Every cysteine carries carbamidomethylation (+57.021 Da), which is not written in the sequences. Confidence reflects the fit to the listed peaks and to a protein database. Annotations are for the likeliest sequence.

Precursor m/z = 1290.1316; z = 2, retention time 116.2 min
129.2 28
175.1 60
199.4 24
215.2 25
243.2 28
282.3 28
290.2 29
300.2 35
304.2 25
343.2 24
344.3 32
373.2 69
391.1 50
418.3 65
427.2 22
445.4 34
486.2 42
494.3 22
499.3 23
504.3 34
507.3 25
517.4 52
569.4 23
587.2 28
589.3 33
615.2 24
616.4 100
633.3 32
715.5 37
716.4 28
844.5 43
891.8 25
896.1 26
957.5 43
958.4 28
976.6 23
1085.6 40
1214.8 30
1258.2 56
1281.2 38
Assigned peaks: 175.1: y1 +R, 304.2: y2 +E, 418.3: y3 +N, 517.4: y4 +V, 616.4: y5 +V, 715.5: y6 +V, 844.5: y7 +E, 957.5: y8 +L, 1085.6: y9 +K, 1214.8: y10 +E, 290.2: b2 +EC, 391.1: b3 +T, 504.3: b4 +L, 633.3: b5 +E, 976.6: b8 +TLE, 499.3: y4-H2O, 373.2: b3-H2O, 486.2: b4-H2O, 615.2: b5-H2O, 1281.2: precursor-H2O^2+
Match: ECTLETLEEM[+15.9949]LEKLEVVVNER [99%]
Modifications: oxidation on M10; Calculated mass: 2578.2506 Da; Mass error: -0.8 ppm; Explained intensity: 60%; Order taken from the database: E1-C2, T6-E8, E9-L11

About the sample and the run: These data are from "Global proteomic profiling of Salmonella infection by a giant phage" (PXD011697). The material is from Salmonella phage SPN3US. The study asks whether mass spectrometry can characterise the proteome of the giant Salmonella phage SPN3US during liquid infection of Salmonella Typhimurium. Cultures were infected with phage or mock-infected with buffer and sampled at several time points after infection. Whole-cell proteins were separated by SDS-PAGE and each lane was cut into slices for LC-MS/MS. The sample: material: cells; medium: M9CA medium with glucose. Protease: trypsin. Instrument used: Orbitrap Fusion Lumos. Fragment m/z values are accurate only to about 0.5.